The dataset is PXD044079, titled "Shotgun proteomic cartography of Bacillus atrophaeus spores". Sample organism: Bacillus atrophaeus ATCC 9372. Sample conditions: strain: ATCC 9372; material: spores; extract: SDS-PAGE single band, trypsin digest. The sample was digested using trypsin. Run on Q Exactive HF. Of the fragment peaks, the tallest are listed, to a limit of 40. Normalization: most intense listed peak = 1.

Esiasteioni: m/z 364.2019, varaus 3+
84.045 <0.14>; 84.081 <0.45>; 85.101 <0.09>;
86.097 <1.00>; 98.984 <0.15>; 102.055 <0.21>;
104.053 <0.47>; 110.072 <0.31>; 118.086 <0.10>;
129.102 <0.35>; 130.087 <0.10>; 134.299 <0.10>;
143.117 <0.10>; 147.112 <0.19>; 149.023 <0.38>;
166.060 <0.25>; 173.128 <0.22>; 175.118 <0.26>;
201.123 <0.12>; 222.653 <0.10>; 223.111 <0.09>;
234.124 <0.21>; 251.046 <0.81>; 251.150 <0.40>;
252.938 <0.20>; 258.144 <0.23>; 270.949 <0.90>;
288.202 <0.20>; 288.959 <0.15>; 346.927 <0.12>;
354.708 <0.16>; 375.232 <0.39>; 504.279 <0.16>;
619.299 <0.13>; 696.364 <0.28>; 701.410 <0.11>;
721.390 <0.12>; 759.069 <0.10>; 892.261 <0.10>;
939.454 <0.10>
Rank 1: MKVIDESIR (confidence 99%)
Modified residues: none
Monoisotopic mass: 1089.5852 Da
Precursor error: -1.2 ppm
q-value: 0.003
Protein match: Two-component response regulator (BATR1942_16525, A0ABN3ZEM2)
Organism: Bacillus atrophaeus
Observed mass: 1089.584 Da
Fragment ions:
84.045 <0.14> Imm-E-H2O; 84.081 <0.45> Imm-K-NH3; 85.101 <0.09> ?;
86.097 <1.00> Imm-L/I; 98.984 <0.15> ?; 102.055 <0.21> Imm-E;
104.053 <0.47> Imm-M; 110.072 <0.31> ?; 118.086 <0.10> ?;
129.102 <0.35> ?; 130.087 <0.10> ?; 134.299 <0.10> ?;
143.117 <0.10> ?; 147.112 <0.19> ?; 149.023 <0.38> ?;
166.060 <0.25> ?; 173.128 <0.22> ?; 175.118 <0.26> y1+;
201.123 <0.12> ?; 222.653 <0.10> ?; 223.111 <0.09> ?;
234.124 <0.21> ?; 251.046 <0.81> ?; 251.150 <0.40> ?;
252.938 <0.20> ?; 258.144 <0.23> ?; 270.949 <0.90> ?;
288.202 <0.20> y2+; 288.959 <0.15> ?; 346.927 <0.12> ?;
354.708 <0.16> ?; 375.232 <0.39> y3+; 504.279 <0.16> y4+;
619.299 <0.13> y5+; 696.364 <0.28> ?; 701.410 <0.11> ?;
721.390 <0.12> ?; 759.069 <0.10> ?; 892.261 <0.10> ?;
939.454 <0.10> ?